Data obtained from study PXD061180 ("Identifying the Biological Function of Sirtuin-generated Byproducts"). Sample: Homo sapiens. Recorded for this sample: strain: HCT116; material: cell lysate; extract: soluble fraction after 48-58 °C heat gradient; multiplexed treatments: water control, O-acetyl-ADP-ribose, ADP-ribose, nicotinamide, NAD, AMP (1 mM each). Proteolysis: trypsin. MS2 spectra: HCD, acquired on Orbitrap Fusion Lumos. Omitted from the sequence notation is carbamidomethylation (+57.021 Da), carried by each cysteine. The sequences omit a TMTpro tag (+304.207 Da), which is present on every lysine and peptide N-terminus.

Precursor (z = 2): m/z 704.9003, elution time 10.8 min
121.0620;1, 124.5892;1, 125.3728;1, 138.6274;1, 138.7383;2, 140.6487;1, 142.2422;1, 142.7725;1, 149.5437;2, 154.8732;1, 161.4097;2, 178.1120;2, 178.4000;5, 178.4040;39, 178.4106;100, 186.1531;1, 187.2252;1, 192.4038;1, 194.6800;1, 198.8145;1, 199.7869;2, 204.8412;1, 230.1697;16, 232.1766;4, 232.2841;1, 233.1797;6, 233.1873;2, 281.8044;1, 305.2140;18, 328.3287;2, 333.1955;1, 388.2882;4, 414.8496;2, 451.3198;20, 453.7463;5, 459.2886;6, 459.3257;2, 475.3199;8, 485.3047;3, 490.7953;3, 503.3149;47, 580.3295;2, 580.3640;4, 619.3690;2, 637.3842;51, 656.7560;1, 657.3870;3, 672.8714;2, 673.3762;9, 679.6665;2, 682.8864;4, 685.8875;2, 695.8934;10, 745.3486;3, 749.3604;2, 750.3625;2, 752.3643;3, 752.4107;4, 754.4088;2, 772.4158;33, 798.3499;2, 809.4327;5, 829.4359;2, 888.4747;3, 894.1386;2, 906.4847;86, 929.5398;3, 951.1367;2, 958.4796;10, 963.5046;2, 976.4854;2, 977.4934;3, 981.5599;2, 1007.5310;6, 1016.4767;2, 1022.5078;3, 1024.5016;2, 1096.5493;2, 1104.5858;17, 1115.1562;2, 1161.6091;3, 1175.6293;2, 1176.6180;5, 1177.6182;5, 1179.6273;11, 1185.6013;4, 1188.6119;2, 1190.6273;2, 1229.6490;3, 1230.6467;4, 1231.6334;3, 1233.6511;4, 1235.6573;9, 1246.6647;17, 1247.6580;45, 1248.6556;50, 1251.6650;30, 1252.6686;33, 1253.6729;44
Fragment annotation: 451.3198 [y1]; 580.3640 [y2]; 637.3842 [y3]; 752.4107 [y4]; 809.4327 [y5]; 906.4847 [y6]; 453.7463 [y6^2+]; 1007.5310 [y7]; 503.3149 [b2]; 657.3870 [b4]; 772.4158 [b5]; 829.4359 [b6]; 958.4796 [b7]; 619.3690 [y3-H2O]; 888.4747 [y6-H2O]; 485.3047 [b2-H2O]; 754.4088 [b5-H2O]; 475.3199 [a2]; 695.8934 [p-H2O^2+]; 305.2140 [tag ion]
Sequences that fit:
#1 PTPGDGEK, probability 0.99
Mods: only the fixed ones | Calculated mass: 1407.7855 Da | Precursor mass error: +0.4 ppm | Matched intensity: 36% | Backbone bonds with an ion: 7 of 7 | Species: Homo sapiens | Stretches of unproven order: none